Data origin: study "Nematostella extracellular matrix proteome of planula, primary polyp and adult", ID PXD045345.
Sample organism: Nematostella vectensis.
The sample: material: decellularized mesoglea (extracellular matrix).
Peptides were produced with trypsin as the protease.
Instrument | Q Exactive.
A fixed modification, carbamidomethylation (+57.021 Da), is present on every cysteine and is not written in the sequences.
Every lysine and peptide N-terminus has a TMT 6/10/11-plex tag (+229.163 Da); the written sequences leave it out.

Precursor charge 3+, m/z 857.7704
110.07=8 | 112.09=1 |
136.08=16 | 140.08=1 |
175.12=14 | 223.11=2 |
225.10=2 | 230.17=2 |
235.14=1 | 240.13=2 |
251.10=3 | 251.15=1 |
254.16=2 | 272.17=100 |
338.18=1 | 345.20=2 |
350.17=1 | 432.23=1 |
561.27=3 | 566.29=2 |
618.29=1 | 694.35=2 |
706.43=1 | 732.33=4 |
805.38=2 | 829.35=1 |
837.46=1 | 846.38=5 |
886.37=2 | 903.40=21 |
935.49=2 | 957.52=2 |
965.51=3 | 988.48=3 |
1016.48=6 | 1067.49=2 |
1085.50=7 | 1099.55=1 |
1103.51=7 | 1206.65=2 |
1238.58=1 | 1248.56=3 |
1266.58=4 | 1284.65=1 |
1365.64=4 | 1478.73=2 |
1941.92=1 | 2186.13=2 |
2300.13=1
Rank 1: DSEGNNGISYVIQGASHLLDPR [0.99]
Formula: C107[13C]4H176N31[15N]O38 | Monoisotopic mass: 2570.2928 Da | Precursor error: -1.3 ppm | Bond coverage: 16 of 21 | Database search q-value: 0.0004 | Source protein: Importin 9 (NEMVEDRAFT_v1g106835, A7S6X2) | Residues: 638-659 | Organism: Nematostella vectensis | Residues whose order the peaks leave open: G14-A15, S16-D20
Annotation: 175.12 = y1, 272.17 = y2, 837.46 = y7, 965.51 = y9, 1206.65 = y11, 345.20 = b1, 432.23 = b2, 561.27 = b3, 618.29 = b4, 732.33 = b5, 846.38 = b6, 903.40 = b7, 1016.48 = b8, 1103.51 = b9, 1266.58 = b10, 1365.64 = b11, 1478.73 = b12, 2300.13 = b20, 254.16 = y2-H2O, 829.35 = b6-NH3, 886.37 = b7-NH3, 1085.50 = b9-H2O, 1248.56 = b10-H2O, 1941.92 = b17-NH3, 988.48 = a8, 1238.58 = a10, 223.11 = int SY-CO, 225.10 = int SH, 251.10 = int SY, 251.15 = int HL, 338.18 = int SHL, 350.17 = int SYV, 110.07 = immonium H, 112.09 = immonium R-NH3, 136.08 = immonium Y, 230.17 = intact tag